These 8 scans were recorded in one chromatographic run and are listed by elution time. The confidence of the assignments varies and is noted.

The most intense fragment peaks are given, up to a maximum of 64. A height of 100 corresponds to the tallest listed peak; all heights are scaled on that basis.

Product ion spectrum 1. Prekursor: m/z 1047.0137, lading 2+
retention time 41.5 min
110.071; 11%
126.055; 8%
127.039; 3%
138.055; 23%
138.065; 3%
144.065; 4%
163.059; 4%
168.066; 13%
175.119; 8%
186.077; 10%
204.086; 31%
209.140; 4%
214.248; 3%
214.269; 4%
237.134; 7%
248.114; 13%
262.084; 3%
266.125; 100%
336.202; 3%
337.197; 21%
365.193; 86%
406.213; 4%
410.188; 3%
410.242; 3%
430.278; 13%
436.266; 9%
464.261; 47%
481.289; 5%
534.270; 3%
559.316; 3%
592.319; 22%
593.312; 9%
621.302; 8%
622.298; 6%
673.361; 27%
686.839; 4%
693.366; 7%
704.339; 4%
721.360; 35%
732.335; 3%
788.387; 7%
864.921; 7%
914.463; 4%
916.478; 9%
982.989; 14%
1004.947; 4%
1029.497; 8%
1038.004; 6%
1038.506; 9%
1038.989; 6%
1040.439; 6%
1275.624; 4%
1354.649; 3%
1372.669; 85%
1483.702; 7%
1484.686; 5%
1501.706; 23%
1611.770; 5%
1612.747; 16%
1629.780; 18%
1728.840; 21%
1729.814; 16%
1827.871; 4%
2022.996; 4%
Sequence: not identified
Precursor neutral mass: 2092.013 Da

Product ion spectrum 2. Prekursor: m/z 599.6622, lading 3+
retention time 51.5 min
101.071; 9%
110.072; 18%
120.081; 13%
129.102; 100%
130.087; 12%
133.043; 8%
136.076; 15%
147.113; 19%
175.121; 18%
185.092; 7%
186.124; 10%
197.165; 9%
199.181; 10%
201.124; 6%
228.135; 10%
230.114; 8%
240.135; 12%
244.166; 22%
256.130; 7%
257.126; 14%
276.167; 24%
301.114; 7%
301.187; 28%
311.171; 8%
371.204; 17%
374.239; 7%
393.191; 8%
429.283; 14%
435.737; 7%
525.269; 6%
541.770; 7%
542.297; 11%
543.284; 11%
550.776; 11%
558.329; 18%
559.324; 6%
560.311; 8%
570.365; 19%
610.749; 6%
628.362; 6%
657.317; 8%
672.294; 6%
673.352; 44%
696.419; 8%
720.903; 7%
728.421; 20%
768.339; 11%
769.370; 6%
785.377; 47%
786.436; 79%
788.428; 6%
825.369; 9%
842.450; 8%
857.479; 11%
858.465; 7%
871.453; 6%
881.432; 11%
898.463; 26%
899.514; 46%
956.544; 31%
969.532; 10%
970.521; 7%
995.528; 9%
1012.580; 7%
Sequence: not identified
Precursor neutral mass: 1795.965 Da

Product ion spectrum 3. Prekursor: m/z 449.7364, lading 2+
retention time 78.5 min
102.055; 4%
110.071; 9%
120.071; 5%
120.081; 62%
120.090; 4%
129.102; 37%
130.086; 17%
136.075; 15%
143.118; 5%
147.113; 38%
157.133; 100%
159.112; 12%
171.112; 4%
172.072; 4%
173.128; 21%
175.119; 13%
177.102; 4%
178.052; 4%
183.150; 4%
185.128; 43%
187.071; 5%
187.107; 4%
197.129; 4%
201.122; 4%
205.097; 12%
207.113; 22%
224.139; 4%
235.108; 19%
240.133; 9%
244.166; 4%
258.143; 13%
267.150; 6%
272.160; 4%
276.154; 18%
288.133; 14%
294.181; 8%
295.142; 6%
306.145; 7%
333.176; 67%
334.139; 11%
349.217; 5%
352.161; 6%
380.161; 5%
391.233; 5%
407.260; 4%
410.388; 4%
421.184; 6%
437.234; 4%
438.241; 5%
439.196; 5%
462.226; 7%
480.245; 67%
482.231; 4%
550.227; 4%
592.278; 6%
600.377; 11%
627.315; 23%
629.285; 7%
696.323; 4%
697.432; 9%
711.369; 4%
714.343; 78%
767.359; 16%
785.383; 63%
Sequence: IASFFGEK
Match confidence: 0.70
Close rivals: LASFFGEK (0.30)
The sequence fits with Ile and with Leu.
Precursor neutral mass: 897.458 Da
Assigned peaks under the best match: 147.11 [y1 +K]; 276.15 [y2 +E]; 333.18 [y3 +G]; 480.25 [y4 +F]; 627.32 [y5 +F]; 714.34 [y6 +S]; 785.38 [y7 +A]; 185.13 [b2 +IA]; 272.16 [b3 +S]; 129.10 [y1-H2O]; 130.09 [y1-NH3]; 258.14 [y2-H2O]; 157.13 [a2]; 244.17 [a3]; 177.10 [internal-FG-CO]; 187.07 [internal-GE]; 205.10 [internal-FG]; 207.11 [internal-SF-CO]; 235.11 [internal-SF]; 267.15 [internal-FF-CO]; 288.13 [internal-ASF-H2O]; 295.14 [internal-FF]; 306.15 [internal-ASF]; 334.14 [internal-FGE]; 439.20 [internal-SFFG]; 102.06 [immonium E]; 120.08 [immonium F]

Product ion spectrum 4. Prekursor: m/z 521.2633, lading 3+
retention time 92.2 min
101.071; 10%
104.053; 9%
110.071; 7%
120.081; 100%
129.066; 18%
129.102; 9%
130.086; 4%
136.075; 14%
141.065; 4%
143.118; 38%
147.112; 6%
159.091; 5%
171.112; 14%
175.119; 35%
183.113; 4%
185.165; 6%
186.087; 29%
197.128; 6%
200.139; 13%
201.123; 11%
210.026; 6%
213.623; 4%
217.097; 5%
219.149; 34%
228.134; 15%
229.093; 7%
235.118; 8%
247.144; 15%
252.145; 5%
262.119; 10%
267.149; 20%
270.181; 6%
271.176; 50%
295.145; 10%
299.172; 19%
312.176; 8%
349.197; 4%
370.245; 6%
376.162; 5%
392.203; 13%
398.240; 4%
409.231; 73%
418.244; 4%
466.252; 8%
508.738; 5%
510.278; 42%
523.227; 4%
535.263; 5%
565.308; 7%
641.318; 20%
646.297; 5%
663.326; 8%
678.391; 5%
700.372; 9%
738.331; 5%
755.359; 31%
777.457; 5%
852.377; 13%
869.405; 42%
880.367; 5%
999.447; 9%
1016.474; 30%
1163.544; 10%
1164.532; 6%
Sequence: AGGIVFFNNMTPHR via the M+1 peak
Match confidence: 0.99
Modifications: none
Elemental formula: C70H105N21O18S
Matched intensity: 82%
Precursor neutral mass: 1560.768 Da (M+1 peak)
Residues the ladder does not order: A1-G2
Assigned peaks: 175.12 [y1 +R]; 312.18 [y2 +H]; 409.23 [y3 +P]; 510.28 [y4 +T]; 641.32 [y5 +M]; 755.36 [y6 +N]; 869.41 [y7 +N]; 1016.47 [y8 +F]; 508.74 [y8++]; 1163.54 [y9 +F]; 129.07 [b2 +AG]; 186.09 [b3 +G]; 299.17 [b4 +I]; 398.24 [b5 +V]; 392.20 [y3-NH3]; 738.33 [y6-NH3]; 852.38 [y7-NH3]; 999.45 [y8-NH3]; 101.07 [a2]; 271.18 [a4]; 370.25 [a5]; 143.12 [internal-GI-CO]; 171.11 [internal-GI]; 219.15 [internal-VF-CO]; 228.13 [internal-GGI]; 229.09 [internal-NN]; 235.12 [internal-PH]; 247.14 [internal-VF]; 262.12 [internal-FN]; 267.15 [internal-FF-CO]; 270.18 [internal-GIV]; 295.15 [internal-FF]; 376.16 [internal-FNN]; 523.23 [internal-FFNN]; 104.05 [immonium M]; 110.07 [immonium H]; 120.08 [immonium F]

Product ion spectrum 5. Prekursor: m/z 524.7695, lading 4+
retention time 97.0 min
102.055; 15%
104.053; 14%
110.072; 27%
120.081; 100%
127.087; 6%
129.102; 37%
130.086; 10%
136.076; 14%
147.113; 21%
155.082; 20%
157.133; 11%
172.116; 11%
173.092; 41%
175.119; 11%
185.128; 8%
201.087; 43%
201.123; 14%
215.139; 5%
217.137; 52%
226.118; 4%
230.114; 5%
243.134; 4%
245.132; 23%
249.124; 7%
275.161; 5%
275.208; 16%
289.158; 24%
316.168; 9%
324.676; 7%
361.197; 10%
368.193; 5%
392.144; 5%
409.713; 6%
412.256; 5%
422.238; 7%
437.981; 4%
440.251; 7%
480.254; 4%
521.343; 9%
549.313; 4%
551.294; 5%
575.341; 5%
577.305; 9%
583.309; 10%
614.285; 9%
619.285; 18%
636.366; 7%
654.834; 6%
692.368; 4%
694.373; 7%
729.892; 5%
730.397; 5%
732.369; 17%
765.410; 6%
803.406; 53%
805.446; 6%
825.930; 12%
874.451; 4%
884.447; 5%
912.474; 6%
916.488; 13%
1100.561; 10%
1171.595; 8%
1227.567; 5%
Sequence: AEFPGATLHASTFEDFVKK via the M+1 peak
Match confidence: 0.99
Modifications: none
Elemental formula: C97H143N23O29
Matched intensity: 48%
Precursor neutral mass: 2095.049 Da (M+1 peak)
Residues the ladder does not order: A1-E2, G5-L8, S11-T12, F16-V17
Assigned peaks: 147.11 [y1 +K]; 275.21 [y2 +K]; 521.34 [y4 +FV]; 636.37 [y5 +D]; 765.41 [y6 +E]; 912.47 [y7 +F]; 1100.56 [y9 +ST]; 1171.60 [y10 +A]; 654.83 [y11++ +H]; 825.93 [y15++]; 874.45 [y16++ +P]; 583.31 [y16+++]; 201.09 [b2 +AE]; 129.10 [y1-H2O]; 130.09 [y1-NH3]; 577.31 [y10-H2O++]; 173.09 [a2]; 226.12 [internal-PGA]; 230.11 [internal-GAT]; 392.14 [internal-FED]; 440.25 [internal-PGATL]; 102.06 [immonium E]; 110.07 [immonium H]; 120.08 [immonium F]

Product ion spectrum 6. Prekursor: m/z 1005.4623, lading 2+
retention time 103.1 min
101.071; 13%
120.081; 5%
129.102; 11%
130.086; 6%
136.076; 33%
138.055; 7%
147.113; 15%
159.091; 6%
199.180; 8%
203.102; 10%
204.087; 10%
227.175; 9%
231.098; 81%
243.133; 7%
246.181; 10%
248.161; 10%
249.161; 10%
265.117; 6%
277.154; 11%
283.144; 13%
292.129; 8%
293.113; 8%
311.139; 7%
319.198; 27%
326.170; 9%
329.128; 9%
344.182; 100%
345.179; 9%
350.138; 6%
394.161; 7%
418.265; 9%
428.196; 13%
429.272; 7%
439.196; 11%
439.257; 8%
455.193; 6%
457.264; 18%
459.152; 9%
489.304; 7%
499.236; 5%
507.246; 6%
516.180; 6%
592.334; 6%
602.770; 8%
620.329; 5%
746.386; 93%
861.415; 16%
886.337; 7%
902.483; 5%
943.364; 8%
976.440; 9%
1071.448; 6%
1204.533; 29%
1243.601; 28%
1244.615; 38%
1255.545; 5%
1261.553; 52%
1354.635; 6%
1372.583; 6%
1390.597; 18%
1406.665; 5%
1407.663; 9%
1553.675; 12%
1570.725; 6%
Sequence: TELLYEGPMDDPC(pam)AVGTK
Match confidence: 0.65
Precursor neutral mass: 2008.910 Da
Assigned peaks: 147.11 [y1 +K]; 248.16 [y2 +T]; 746.39 [y7]; 861.42 [y8 +D]; 976.44 [y9 +D]; 1204.53 [y11 +PM]; 602.77 [y11++]; 1261.55 [y12 +G]; 1390.60 [y13 +E]; 231.10 [b2 +TE]; 344.18 [b3 +L]; 457.26 [b4 +L]; 620.33 [b5 +Y]; 129.10 [y1-H2O]; 130.09 [y1-NH3]; 1372.58 [y13-H2O]; 326.17 [b3-H2O]; 439.26 [b4-H2O]; 203.10 [a2]; 429.27 [a4]; 592.33 [a5]; 199.18 [internal-LL-CO]; 227.18 [internal-LL]; 243.13 [internal-EL]; 249.16 [internal-LY-CO]; 265.12 [internal-YE-CO]; 277.15 [internal-LY]; 293.11 [internal-YE]; 459.15 [internal-PMDD]; 499.24 [internal-PC(pam)AVG]; 136.08 [immonium Y]

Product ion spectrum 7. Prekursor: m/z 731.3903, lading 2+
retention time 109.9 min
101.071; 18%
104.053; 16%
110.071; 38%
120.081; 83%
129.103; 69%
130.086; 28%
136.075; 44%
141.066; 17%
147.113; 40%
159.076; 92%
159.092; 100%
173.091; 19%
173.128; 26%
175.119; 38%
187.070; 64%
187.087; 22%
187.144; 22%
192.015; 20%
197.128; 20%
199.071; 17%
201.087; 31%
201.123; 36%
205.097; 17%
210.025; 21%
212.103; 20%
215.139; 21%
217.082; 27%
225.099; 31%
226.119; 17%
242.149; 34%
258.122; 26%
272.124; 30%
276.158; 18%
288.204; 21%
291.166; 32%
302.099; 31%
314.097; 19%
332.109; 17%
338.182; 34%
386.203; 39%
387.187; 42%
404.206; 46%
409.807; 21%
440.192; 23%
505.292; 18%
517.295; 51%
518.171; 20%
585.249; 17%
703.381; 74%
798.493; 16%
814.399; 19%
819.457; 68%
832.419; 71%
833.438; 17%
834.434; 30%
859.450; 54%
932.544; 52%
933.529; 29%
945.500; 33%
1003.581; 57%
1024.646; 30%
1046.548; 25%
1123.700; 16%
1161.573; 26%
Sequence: EAAWAISNLTISGK via the M+1 peak
Match confidence: 0.99
Modifications: none
Elemental formula: C65H105N17O21
Matched intensity: 28%
Precursor neutral mass: 1460.766 Da (M+1 peak)
Residues the ladder does not order: E1-A2, S7-L9, T10-I11, S12-G13
Assigned peaks: 147.11 [y1 +K]; 291.17 [y3 +SG]; 505.29 [y5 +TI]; 819.46 [y8 +SNL]; 932.54 [y9 +I]; 1003.58 [y10 +A]; 201.09 [b2 +EA]; 272.12 [b3 +A]; 129.10 [y1-H2O]; 130.09 [y1-NH3]; 440.19 [b4-H2O]; 173.09 [a2]; 386.20 [internal-AISN]; 159.09 [immonium W]

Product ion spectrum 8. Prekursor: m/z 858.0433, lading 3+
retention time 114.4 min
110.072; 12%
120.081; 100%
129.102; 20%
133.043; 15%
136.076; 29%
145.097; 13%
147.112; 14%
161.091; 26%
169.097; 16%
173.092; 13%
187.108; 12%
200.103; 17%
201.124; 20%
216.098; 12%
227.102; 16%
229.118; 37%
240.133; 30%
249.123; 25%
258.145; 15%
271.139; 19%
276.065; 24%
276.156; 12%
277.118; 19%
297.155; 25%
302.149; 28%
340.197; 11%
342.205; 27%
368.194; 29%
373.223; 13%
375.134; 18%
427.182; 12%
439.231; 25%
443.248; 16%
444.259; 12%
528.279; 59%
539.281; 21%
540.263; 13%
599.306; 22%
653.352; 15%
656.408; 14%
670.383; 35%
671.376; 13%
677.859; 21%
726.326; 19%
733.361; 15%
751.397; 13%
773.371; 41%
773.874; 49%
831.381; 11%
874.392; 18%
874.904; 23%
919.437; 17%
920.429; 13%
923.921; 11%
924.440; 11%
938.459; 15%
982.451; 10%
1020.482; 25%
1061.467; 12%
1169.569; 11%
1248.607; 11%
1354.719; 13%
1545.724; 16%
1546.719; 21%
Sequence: ATFEC(cam)DVSDPEAEVTWWRDEK via the M+2 peak
Match confidence: 0.99
Modifications: carbamidomethylation on C5
Elemental formula: C112H160N28O40S
Matched intensity: 37%
Precursor neutral mass: 2571.108 Da (M+2 peak)
Residues the ladder does not order: A1-T2, F3-E4, C5-D6, S8-D9, P10-A12, E13-V14, W17-D19
Assigned peaks: 147.11 [y1 +K]; 276.16 [y2 +E]; 733.36 [y5 +WRD]; 919.44 [y6 +W]; 1020.48 [y7 +T]; 1248.61 [y9 +EV]; 1545.72 [y12 +PEA]; 773.37 [y12++]; 874.39 [y14++ +SD]; 923.92 [y15++ +V]; 1061.47 [y17++ +C(cam)D]; 173.09 [b2 +AT]; 129.10 [y1-H2O]; 258.15 [y2-H2O]; 302.15 [b3-H2O]; 145.10 [a2]; 375.13 [internal-C(cam)DV]; 427.18 [internal-PEAE]; 120.08 [immonium F]; 133.04 [immonium C(cam)]; 773.87 [y12++ isotope]; 1546.72 [y12 isotope]

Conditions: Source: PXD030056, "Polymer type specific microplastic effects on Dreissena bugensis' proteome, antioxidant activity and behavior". The sample comes from Dreissena rostriformis bugensis. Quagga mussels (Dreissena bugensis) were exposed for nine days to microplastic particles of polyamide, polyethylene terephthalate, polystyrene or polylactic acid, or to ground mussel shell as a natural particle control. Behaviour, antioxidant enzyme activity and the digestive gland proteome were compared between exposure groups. Conditions of this sample: material: digestive gland. The peptides come from proteins digested with trypsin. Which instrument? Q Exactive HF-X.